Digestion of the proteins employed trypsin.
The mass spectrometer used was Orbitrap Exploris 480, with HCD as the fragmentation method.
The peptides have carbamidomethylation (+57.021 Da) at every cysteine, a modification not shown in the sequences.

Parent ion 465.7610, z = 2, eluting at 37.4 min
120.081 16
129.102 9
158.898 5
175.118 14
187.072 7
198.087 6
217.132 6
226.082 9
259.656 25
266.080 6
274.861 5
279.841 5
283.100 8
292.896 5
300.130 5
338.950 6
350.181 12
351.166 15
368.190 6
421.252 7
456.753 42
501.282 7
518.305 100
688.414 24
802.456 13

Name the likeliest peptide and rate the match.
QNGLPFVR - 99%

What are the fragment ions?
120.08 [F immonium]; 175.12 [y(1)]; 226.08 [b(2)-NH3]; 259.66 [y(4)++]; 283.10 [b(3)-NH3]; 300.13 [b(3)]; 421.25 [y(3)]; 456.75 [prec-H2O++]; 501.28 [y(4)-NH3]; 518.31 [y(4)]; 688.41 [y(6)]; 802.46 [y(7)]

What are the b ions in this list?
b3.